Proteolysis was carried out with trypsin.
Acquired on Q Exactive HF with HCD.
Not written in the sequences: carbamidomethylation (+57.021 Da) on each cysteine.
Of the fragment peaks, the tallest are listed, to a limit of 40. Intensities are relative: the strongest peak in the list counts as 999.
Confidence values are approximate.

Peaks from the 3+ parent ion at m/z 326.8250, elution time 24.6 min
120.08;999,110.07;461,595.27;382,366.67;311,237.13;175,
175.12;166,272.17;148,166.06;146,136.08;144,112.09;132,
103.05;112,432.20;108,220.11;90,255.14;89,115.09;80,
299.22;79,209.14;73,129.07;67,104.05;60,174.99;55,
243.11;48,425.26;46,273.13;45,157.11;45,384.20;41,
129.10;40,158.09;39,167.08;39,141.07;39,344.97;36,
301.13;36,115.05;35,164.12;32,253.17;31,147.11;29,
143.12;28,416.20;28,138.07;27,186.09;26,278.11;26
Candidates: {"FVHYCPR": "near certain"}
PTMs: only the fixed ones; Molecular formula: C45H63N13O10S; Matched intensity: 74%; Bond coverage: 6 of 6; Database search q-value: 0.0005; Observed mass: 977.453 Da
Fragment matches:
- imm(H), 110.07
- imm(R-NH3), 112.09
- imm(F), 120.08
- imm(Y), 136.08
- y(1)-H2O, 157.11
- y(1)-NH3, 158.09
- y(1), 175.12
- int. VH-CO, 209.14
- int. VH, 237.13
- y(2)-NH3, 255.14
- y(2), 272.17
- int. HY-CO, 273.13
- int. HY, 301.13
- y(5)++, 366.67
- b(3), 384.20
- y(6)++, 416.20
- y(3), 432.20
- y(4), 595.27